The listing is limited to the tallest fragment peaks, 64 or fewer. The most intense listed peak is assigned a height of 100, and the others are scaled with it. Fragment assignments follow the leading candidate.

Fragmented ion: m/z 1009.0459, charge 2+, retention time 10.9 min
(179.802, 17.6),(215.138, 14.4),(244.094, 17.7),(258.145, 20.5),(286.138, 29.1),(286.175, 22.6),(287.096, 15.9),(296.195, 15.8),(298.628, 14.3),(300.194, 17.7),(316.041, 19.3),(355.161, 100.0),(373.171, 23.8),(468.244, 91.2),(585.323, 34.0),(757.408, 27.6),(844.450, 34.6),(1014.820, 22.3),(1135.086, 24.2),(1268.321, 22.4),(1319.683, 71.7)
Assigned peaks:
* 757.408 = y7
* 1319.683 = y13
* 286.138 = b2
* 373.171 = b3
* 585.323 = b5
* 355.161 = b3-H2O
* 468.244 = b4-H2O
* 258.145 = a2
Peptide call: (cam)-DLSIVLGSFAISPIEAAEK
P(correct): 0.30
Other candidates: D(cam)LSIVLGSFAISPIEAAEK, 0.05; anything else, 0.65
The peaks do not settle the modification site.
Neutral mass: 2016.077 Da

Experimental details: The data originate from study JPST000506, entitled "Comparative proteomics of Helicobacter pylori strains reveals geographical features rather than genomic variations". Sample details: organism: Helicobacter pylori. Digest: trypsin.